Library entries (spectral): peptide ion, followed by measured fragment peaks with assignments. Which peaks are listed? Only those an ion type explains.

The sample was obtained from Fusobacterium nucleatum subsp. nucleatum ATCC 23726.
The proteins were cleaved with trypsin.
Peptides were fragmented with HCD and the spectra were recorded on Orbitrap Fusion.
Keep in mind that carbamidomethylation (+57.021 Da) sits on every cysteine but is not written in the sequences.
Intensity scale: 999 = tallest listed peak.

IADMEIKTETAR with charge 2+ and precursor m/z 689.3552
[157.134,225] <a2>
[158.092,69] <y1-17>
[175.119,329] <y1>
[185.128,216] <b2>
[219.080,148] <int. DM-28>
[233.095,39] <int. ME-28>
[242.186,66] <int. IK>
[246.156,42] <y2>
[247.075,141] <int. DM>
[261.090,239] <int. ME>
[300.156,663] <b3>
[318.112,81] <int. ADM>
[330.179,73] <y3-17>
[347.204,155] <y3>
[353.198,63] <y6^2>
[374.175,61] <int. MEI>
[376.118,237] <int. DME>
[400.736,43] <y7-18^2>
[409.741,70] <y7^2>
[447.155,213] <int. ADME>
[465.257,94] <y8-18^2>
[476.247,141] <y4>
[489.201,39] <int. DMEI>
[532.245,62] <a5>
[539.782,190] <y9^2>
[559.285,54] <y5-18>
[560.240,115] <b5>
[577.294,706] <y5>
[597.296,166] <y10^2>
[632.814,180] <y11^2>
[705.390,999] <y6>
[801.450,43] <y7-17>
[818.474,845] <y7>
[947.516,494] <y8>
[1078.556,244] <y9>
[1193.582,369] <y10>
[1264.620,138] <y11>
How sure: 0.99

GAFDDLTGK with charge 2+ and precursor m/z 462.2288
[101.071,254] <a2>
[120.081,999] <Imm-F>
[129.066,109] <b2>
[129.103,251] <y1-18>
[130.087,78] <y1-17>
[147.113,140] <y1>
[186.124,55] <y2-18>
[187.108,27] <y2-17>
[201.124,85] <y4-17^2>
[204.135,280] <y2>
[215.140,21] <int. LT>
[229.119,37] <int. DL>
[231.062,34] <int. DD>
[235.109,70] <int. FD-28>
[258.146,21] <y5-18^2>
[263.104,76] <int. FD>
[287.173,29] <y3-18>
[305.183,302] <y3>
[344.147,48] <int. DDL>
[378.131,172] <int. FDD>
[418.268,89] <y4>
[445.196,28] <int. DDLT>
[533.295,119] <y5>
[630.314,27] <y6-18>
[648.323,205] <y6>
[795.391,47] <y7>
How sure: 0.99

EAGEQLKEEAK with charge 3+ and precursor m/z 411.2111
[129.066,151] <int. AG>
[129.102,999] <y1-18>
[130.086,408] <y1-17>
[147.113,546] <y1>
[159.077,327] <int. GE-28>
[173.092,151] <a2>
[183.077,455] <b2-18>
[187.072,451] <int. GE>
[200.140,108] <y2-18>
[201.124,57] <y2-17>
[218.150,566] <y2>
[240.098,125] <b3-18>
[242.187,75] <int. LK>
[258.109,93] <b3>
[294.158,60] <y5-17^2>
[297.120,110] <int. GEQ-18>
[315.131,292] <int. GEQ>
[329.183,163] <y3-18>
[330.131,59] <int. EEA>
[347.193,121] <y3>
[387.188,63] <int. KEE>
[414.236,180] <y7-18^2>
[414.729,166] <y7-17^2>
[428.214,63] <int. GEQL>
[458.225,262] <y4-18>
[476.236,343] <y4>
[478.757,126] <y8-18^2>
[516.273,116] <y9^2>
[586.320,60] <y5-18>
[604.331,385] <y5>
[717.415,241] <y6>
[828.448,135] <y7-17>
[845.474,74] <y7>
How sure: 0.99

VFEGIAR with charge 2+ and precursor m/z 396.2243
[86.097,184] <Imm-L/I>
[102.055,87] <Imm-E>
[112.087,19] <Imm-R-17>
[120.081,999] <Imm-F>
[158.093,80] <y1-17>
[175.119,313] <y1>
[219.150,72] <a2>
[242.150,28] <int. GIA>
[246.157,17] <y2>
[334.140,27] <int. FEG>
[416.262,87] <y4>
[527.294,24] <y5-18>
[545.305,90] <y5>
[692.373,44] <y6>
How sure: 0.95

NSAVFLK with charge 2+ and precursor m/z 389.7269
[86.097,360] <Imm-L/I>
[87.055,320] <a1>
[120.081,999] <Imm-F>
[129.102,782] <y1-18>
[130.086,529] <y1-17>
[131.082,65] <int. SA-28>
[141.066,102] <int. SA-18>
[143.118,185] <int. AV-28>
[147.113,867] <y1>
[159.077,80] <int. SA>
[171.113,145] <int. AV>
[174.088,198] <a2>
[184.072,52] <b2-18>
[185.056,44] <b2-17>
[202.083,118] <b2>
[219.150,179] <int. VF-28>
[233.165,290] <int. FL-28>
[240.135,109] <int. SAV-18>
[242.187,88] <y2-18>
[247.145,260] <int. VF>
[255.109,43] <b3-18>
[256.093,54] <b3-17>
[258.145,259] <int. SAV>
[260.197,561] <y2>
[261.160,90] <int. FL>
[273.120,43] <b3>
[318.182,114] <int. AVF>
[405.213,42] <int. SAVF>
[407.266,506] <y3>
[506.334,230] <y4>
[577.371,52] <y5>
How sure: 0.99